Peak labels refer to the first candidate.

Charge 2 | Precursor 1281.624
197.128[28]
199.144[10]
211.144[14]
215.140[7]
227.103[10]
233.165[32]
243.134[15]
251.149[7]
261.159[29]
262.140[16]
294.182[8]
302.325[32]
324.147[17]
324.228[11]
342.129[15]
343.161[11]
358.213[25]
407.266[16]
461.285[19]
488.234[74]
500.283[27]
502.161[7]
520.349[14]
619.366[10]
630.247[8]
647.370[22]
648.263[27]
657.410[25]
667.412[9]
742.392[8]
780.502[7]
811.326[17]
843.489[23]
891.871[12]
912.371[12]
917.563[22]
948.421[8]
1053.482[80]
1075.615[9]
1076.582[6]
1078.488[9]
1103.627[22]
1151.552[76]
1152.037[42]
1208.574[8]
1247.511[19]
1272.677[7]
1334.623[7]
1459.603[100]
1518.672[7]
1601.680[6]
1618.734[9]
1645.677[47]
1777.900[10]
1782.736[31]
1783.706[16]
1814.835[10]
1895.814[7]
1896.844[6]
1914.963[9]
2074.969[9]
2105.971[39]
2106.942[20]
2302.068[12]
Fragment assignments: 262.140 (y2 +DK), 488.234 (y4 +PE), 648.263 (y5 +C[Carbamidomethyl]), 811.326 (y6 +Y), 912.371 (y7 +T), 1247.511 (y10 +STF), 1459.603 (y12 +PD), 1645.677 (y13 +W), 1782.736 (y14 +H), 891.871 (y14++), 1895.814 (y15 +L), 948.421 (y15++), 2105.971 (y17 +PL), 1053.482 (y17++), 2302.068 (y19 +PV), 1151.552 (y19++), 261.159 (b2 +FI), 358.213 (b3 +P), 667.412 (b6 +VPL), 780.502 (b7 +L), 917.563 (b8 +H), 1103.627 (b9 +W), 1914.963 (b16), 2074.969 (b17 +C[Carbamidomethyl]), 1208.574 (b20++ +PED), 630.247 (y5-H2O), 233.165 (a2), 197.128 (internal PV), 211.144 (internal IP), 227.103 (internal PE), 251.149 (internal LH), 294.182 (internal PVP), 324.147 (internal HW), 324.228 (internal PLL), 342.129 (internal PED), 407.266 (internal IPVP), 461.285 (internal PLLH), 502.161 (internal C[Carbamidomethyl]PED), 520.349 (internal PVPLL), 657.410 (internal PVPLLH)
Call: FIPVPLLHWPDSTFTYC[Carbamidomethyl]PEDK
Conf.: 99%
Could also be: -
Modifications: carbamidomethylation on C17
Chemical formula: C122H172N26O33S
Bond coverage: 14 of 20
Protein: A-type flavoprotein lateral transfer candidate (QR46_4521, A0A132NN50)
Residues: 128-148
Organism: Giardia duodenalis
Observed mass: 2561.233 Da
Residues the ladder does not order: F1-I2, P5-L6, P10-D11, S12-F14, P18-E19

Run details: The sample analysed here came from Giardia duodenalis assemblage B. Experimental condition: strain: WBC6; material: trophozoites; genotype: wild type (untransfected); medium: modified TYI-S-33. Proteins were proteolysed with trypsin. The mass spectrometer used was Q Exactive HF, with HCD as the fragmentation method.